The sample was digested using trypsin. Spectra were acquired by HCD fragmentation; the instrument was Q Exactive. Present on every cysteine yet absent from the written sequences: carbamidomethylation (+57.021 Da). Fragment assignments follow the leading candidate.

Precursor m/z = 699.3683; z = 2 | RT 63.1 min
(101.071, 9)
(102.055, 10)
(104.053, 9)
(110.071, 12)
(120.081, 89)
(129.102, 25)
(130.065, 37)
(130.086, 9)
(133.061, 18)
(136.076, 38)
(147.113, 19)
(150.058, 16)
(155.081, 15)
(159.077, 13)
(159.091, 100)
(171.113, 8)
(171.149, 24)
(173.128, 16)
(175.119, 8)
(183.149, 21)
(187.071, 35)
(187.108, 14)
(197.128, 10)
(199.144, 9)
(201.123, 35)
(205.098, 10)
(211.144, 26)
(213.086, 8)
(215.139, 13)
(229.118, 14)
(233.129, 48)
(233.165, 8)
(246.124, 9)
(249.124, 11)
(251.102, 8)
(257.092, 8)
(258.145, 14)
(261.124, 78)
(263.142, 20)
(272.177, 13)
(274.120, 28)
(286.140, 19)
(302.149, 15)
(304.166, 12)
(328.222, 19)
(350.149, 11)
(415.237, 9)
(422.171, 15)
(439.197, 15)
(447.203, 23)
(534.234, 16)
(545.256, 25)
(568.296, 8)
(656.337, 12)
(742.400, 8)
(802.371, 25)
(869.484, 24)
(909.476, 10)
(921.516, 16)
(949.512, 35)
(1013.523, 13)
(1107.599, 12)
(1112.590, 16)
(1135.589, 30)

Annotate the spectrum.
150.058 [y1], 263.142 [y2], 742.400 [y6], 1013.523 [y8], 1112.590 [y9], 187.071 [b2], 286.140 [b3], 656.337 [b6], 949.512 [b9], 1135.589 [b10], 568.296 [b10²⁺], 159.077 [a2], 258.145 [a3], 921.516 [a9], 1107.599 [a10], 102.055 [Imm-E], 104.053 [Imm-M], 159.091 [Imm-W]

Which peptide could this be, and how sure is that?
GEVVDRPPVWLM
Probability: 0.99
Next best: none in contention

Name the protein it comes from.
Uroporphyrinogen decarboxylase 2, chloroplastic (HEME2, O22886, Arabidopsis thaliana), residues 62 to 73 (other genes whose proteins hold it: 3).

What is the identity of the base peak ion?
The ion Imm-W gives the peak at m/z 159.091; it corresponds to the immonium ion of tryptophan.